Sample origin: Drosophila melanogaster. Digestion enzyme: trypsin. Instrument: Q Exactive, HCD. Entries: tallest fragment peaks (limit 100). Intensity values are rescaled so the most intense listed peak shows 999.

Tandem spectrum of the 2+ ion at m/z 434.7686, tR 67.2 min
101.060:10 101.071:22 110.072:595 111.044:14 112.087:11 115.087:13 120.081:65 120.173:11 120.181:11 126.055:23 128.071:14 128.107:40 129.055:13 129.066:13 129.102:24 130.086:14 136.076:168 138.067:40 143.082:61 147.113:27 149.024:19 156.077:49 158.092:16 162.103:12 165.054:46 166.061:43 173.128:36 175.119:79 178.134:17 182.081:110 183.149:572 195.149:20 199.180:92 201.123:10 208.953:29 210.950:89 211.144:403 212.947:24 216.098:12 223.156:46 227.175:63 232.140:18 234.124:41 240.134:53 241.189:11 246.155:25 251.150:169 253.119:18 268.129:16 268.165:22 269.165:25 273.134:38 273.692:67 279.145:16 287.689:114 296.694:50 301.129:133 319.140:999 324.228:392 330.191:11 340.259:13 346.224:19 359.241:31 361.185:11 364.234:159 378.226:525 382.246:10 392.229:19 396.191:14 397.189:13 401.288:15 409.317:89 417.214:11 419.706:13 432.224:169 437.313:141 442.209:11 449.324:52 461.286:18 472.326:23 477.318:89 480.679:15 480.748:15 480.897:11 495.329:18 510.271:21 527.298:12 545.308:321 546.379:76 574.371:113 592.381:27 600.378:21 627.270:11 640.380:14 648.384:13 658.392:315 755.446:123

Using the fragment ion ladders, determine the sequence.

A neutral mass of 867.523 Da follows from the precursor at m/z 434.7686 with charge 2+.

In the y series, reading runs from the C-terminus and begins at water plus a proton (19.018):
y1 182.081: +163.063 = Y
y2 319.140: +137.059 = H
y3 432.224: +113.084 = L/I
y4 545.308: +113.084 = L/I
y5 658.392: +113.084 = L/I
y6 755.446: +97.054 = P
MH+ minus the last y ion: 113.08 = L/I

b ladder (N-terminus first), start = proton (1.007):
b2 211.144: +210.137 = a gap, perhaps L/I + P
b3 324.228: +113.084 = L/I
b4 437.313: +113.085 = L/I
MH+ - H2O - last b ion: 413.21 = a gap that this step does not resolve

The peptide that matches is IPLLIHY, with a calculated mass of 867.522 Da. Caveat: nothing in these steps tells L from I.

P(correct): 99%
Fragment matches: immonium H (110.07), immonium Y (136.08), y1 (182.08), a2 (183.15), internal LL-CO (199.18), b2 (211.14), internal IH-CO (223.16), internal LL (227.18), internal IH (251.15), y2-H2O (301.13), y2 (319.14), b3 (324.23), internal LLI (340.26), internal LIH (364.23), y6(2+) (378.23), a4 (409.32), y3 (432.22), b4 (437.31), internal LLIH (477.32), y4-H2O (527.30), y4 (545.31), internal PLLIH (574.37), y5 (658.39), y6 (755.45)